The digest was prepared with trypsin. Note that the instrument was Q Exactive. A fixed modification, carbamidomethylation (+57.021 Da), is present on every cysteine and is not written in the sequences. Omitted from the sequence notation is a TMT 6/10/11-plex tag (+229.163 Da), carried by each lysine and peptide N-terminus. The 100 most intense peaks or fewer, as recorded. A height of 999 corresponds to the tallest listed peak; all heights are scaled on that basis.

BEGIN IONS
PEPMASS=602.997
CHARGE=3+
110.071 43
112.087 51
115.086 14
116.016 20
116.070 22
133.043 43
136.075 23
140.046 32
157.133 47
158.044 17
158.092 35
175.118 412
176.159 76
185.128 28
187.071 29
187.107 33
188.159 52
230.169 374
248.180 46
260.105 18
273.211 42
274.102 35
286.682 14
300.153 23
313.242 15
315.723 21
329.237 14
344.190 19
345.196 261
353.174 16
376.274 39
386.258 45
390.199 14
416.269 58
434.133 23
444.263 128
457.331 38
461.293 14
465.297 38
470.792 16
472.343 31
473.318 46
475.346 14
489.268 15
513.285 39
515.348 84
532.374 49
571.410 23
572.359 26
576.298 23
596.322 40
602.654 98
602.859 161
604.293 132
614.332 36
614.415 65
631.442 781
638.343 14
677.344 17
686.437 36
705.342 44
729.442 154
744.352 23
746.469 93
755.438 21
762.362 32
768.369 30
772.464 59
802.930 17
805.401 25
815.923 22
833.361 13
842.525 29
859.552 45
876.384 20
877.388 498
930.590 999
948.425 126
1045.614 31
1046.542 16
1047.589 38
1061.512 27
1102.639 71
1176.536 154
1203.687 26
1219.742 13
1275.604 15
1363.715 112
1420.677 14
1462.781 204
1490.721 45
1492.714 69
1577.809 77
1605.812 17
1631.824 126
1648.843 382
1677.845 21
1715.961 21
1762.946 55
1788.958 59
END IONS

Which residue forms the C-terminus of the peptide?
Arginine, i.e. R.

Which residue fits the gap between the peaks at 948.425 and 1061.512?
The two peaks differ by 113.087; this matches leucine or isoleucine (L/I), residue mass 113.084.

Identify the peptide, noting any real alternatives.
DVCTGDALDVKR (0.99)

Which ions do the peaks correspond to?
112.087 (imm. R-17); 133.043 (imm. C(cam)); 157.133 (AL-28 internal); 158.092 (y1-17); 175.118 (y1); 185.128 (AL internal); 187.071 (DA internal); 230.169 (whole tag); 260.105 (VC internal); 274.102 (TGD internal); 300.153 (DAL internal); 345.196 (b1); 416.269 (a2); 434.133 (CTGD internal); 444.263 (b2); 457.331 (VK internal); 515.348 (y2-17); 532.374 (y2); 572.359 (DVK internal); 576.298 (a3); 614.415 (y3-17); 631.442 (y3); 677.344 (a4); 705.342 (b4); 729.442 (y4-17); 744.352 (b5-18); 746.469 (y4); 762.362 (b5); 842.525 (y5-17); 859.552 (y5); 877.388 (b6); 930.590 (y6); 948.425 (b7); 1045.614 (y7); 1061.512 (b8); 1102.639 (y8); 1176.536 (b9); 1203.687 (y9); 1275.604 (b10); 1363.715 (y10); 1462.781 (y11)

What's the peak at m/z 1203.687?
At m/z 1203.687 the ion is y9, which denotes the last 9 residues (TGDALDVKR), charge 1+.

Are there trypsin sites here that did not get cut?
Missed sites: 1, after K11.

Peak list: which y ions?
y1, y2, y3, y4, y5, y6, y7, y8, y9, y10 and y11.